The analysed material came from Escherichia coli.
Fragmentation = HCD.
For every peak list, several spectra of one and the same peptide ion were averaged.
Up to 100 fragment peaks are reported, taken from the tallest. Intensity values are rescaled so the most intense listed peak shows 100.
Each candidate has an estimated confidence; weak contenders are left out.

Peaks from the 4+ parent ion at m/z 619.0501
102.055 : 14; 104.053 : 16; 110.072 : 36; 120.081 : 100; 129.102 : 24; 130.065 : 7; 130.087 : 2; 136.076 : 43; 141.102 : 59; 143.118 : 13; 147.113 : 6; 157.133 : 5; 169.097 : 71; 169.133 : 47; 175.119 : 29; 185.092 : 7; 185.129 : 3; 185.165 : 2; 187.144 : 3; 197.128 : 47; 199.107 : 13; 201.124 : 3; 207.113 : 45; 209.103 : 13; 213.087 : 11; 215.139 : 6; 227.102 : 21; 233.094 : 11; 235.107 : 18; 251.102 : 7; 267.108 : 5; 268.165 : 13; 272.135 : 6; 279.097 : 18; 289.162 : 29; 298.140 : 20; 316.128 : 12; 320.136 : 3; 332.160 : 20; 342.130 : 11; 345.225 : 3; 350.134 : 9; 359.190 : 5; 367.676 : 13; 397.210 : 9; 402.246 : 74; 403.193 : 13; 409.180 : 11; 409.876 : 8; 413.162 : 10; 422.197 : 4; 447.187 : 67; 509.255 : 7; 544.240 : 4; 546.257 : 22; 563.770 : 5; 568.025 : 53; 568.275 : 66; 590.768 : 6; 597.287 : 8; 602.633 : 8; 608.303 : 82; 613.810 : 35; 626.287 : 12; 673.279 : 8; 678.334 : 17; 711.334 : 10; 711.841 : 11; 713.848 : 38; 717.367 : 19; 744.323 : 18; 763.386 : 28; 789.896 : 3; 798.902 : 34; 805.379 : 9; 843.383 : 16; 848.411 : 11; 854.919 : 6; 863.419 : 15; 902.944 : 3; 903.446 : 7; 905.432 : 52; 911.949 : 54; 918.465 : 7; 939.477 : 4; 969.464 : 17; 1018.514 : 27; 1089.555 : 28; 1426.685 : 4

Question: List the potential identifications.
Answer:
- PAYDPEAVAEHAIGMMMTLNRR: very high, 99%

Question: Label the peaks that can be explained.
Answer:
175.12 → y1+
169.10 → b2+
332.16 → b3+
447.19 → b4+
544.24 → b5+
673.28 → b6+
744.32 → b7+
843.38 → b8+
590.77 → b11++
626.29 → b12++
711.33 → b14++
141.10 → a2+
298.14 → internal PEA
342.13 → internal DPE
350.13 → internal AYD
397.21 → internal PEAV
409.18 → internal AEHA
413.16 → internal DPEA
597.29 → internal PEAVAE
102.06 → imm. E
104.05 → imm. M
110.07 → imm. H
136.08 → imm. Y
711.84 → b14++ isotope

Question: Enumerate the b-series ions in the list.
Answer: b2, b3, b4, b5, b6, b7, b8, b11, b12 and b14.